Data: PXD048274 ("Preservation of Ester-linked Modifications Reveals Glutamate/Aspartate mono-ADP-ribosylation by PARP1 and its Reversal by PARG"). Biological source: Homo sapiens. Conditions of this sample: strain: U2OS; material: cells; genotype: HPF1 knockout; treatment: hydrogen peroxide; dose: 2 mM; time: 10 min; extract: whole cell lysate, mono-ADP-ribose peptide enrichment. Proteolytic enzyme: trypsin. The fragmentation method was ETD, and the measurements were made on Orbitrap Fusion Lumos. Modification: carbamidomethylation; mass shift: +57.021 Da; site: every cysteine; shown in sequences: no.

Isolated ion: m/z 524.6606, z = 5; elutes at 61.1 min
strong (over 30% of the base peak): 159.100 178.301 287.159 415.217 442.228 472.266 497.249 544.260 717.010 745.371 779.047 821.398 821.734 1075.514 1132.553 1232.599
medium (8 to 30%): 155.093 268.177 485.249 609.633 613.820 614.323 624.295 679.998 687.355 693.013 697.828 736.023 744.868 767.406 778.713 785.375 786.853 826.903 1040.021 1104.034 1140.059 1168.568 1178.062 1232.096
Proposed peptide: HLFGQPNSAYDFKTNNPKEAGQR (99%)
PTMs: none; Mass error: +1.5 ppm; Share of listed intensity explained: 65%; Cleavages seen: 12 of 22; Protein match: Structural maintenance of chromosomes protein 2 (SMC2, O95347); Protein's organism: Homo sapiens; Measured neutral mass: 2618.267 Da; Residues whose order the peaks leave open: F3-G4, Q5-A9, K13-N15, N16-K18, A20-G21
Fragment ions: c1 = 155.09, z1 = 159.10, c2 = 268.18, z2 = 287.16, z4 = 415.22, z8++ = 442.23, c4 = 472.27, c9++ = 485.25, z5 = 544.26, z11++ = 613.82, z11++ isotope = 614.32, c11++ = 624.30, z12++ = 687.36, c18+++ = 693.01, c12++ = 697.83, z19+++ = 717.01, c19+++ = 736.02, z13++ = 744.87, z13++ isotope = 745.37, c21+++ = 778.71, c21+++ isotope = 779.05, c22+++ = 821.40, c22+++ isotope = 821.73, c10 = 1132.55